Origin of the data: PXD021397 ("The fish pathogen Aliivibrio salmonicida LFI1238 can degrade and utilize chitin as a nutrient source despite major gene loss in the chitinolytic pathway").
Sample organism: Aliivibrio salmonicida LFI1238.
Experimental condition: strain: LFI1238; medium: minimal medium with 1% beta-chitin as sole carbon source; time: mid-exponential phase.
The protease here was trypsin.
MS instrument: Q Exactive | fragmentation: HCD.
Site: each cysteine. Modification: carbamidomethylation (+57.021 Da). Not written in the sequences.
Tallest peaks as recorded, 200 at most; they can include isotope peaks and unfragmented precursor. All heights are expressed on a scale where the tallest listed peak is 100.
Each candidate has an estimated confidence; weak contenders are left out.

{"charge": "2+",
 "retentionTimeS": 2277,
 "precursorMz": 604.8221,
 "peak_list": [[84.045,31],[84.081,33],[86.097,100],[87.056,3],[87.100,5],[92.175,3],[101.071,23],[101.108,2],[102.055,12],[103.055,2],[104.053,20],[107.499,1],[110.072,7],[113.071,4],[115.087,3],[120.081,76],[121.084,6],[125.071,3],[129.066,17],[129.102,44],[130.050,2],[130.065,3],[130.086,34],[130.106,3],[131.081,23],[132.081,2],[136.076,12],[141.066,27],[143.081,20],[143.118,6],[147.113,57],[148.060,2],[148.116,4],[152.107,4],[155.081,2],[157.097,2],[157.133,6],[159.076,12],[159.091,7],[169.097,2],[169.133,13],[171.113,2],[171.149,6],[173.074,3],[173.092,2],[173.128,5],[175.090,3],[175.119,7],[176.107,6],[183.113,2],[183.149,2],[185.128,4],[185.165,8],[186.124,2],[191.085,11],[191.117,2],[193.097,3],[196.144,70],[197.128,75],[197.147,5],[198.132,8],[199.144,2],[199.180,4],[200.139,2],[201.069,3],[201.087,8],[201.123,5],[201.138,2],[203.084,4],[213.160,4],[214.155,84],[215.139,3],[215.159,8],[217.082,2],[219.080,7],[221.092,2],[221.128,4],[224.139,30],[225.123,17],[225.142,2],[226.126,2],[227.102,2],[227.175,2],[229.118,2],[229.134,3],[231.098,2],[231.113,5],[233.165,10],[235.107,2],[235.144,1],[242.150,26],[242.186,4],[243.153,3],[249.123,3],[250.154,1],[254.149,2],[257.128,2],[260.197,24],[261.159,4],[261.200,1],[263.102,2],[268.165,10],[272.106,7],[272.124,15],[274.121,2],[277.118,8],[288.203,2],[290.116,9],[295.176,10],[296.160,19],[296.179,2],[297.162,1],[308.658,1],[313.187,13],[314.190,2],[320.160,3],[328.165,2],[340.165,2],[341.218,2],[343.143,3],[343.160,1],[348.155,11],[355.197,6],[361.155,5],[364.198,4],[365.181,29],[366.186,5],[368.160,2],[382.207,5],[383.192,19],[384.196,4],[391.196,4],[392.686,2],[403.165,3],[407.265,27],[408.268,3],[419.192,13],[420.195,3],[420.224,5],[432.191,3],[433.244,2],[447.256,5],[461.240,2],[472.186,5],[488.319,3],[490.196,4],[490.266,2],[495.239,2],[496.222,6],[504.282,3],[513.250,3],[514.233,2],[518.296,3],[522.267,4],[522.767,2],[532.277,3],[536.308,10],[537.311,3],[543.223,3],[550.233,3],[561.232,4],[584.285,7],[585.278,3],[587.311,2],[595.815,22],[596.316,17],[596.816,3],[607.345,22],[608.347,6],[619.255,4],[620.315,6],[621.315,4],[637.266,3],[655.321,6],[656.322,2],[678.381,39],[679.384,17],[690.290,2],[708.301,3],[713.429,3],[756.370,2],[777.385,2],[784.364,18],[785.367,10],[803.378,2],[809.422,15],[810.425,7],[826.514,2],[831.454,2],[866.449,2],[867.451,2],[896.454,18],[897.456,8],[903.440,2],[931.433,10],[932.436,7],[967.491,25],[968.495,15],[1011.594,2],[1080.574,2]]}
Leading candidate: QLASMAAEFIK, confident, 99%
Explained intensity: 70%
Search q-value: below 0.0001
Precursor neutral mass: 1207.630 Da
Stretches of unproven order: none
Peak annotations: 84.045 imm. E-H2O; 84.081 imm. K-NH3; 86.097 imm. L/I; 87.100 imm. L/I isotope; 101.071 a1; 101.108 imm. K; 102.055 imm. E; 104.053 imm. M; 115.087 internal AA-CO; 120.081 imm. F; 121.084 imm. F isotope; 129.102 y1-H2O; 130.086 y1-NH3; 131.081 internal AS-CO; 141.066 internal AS-H2O; 143.081 internal AA; 147.113 y1; 148.116 y1 isotope; 157.133 internal LA-CO; 159.076 internal AS; 173.092 internal AE-CO; 175.090 internal MA-CO; 185.128 internal LA; 191.085 internal SM-CO; 201.069 internal SM-H2O; 201.087 internal AE; 203.084 internal MA; 214.155 a2; 215.159 a2 isotope; 219.080 internal SM; 224.139 b2-H2O; 225.123 b2-NH3; 225.142 b2-H2O isotope; 226.126 b2-NH3 isotope; 233.165 internal FI-CO; 242.150 b2; 242.186 y2-H2O; 243.153 b2 isotope; 249.123 internal EF-CO; 260.197 y2; 261.159 internal FI; 261.200 y2 isotope; 272.106 internal ASM-H2O; 272.124 internal AAE; 274.121 internal MAA; 277.118 internal EF; 290.116 internal ASM; 295.176 b3-H2O; 296.160 b3-NH3; 296.179 b3-H2O isotope; 297.162 b3-NH3 isotope; 313.187 b3; 314.190 b3 isotope; 348.155 internal AEF; 361.155 internal ASMA; 382.207 b4-H2O; 383.192 b4-NH3; 384.196 b4-NH3 isotope; 403.165 internal MAAE; 407.265 y3; 408.268 y3 isotope; 419.192 internal AAEF; 420.195 internal AAEF isotope; 461.240 internal AEFI; 513.250 b5-H2O; 514.233 b5-NH3; 518.296 y4-H2O; 532.277 y10-NH3++; 536.308 y4; 537.311 y4 isotope; 584.285 b6-H2O; 595.815 p-H2O++; 596.316 p-H2O++ isotope; 596.816 p-H2O++ 2nd isotope; 607.345 y5; 608.347 y5 isotope; 655.321 b7-H2O; 656.322 b7-H2O isotope; 678.381 y6; 679.384 y6 isotope; 784.364 b8-H2O; 785.367 b8-H2O isotope; 809.422 y7; 810.425 y7 isotope; 896.454 y8; 897.456 y8 isotope; 931.433 b9-H2O; 932.436 b9-H2O isotope; 967.491 y9; 968.495 y9 isotope; 1080.574 y10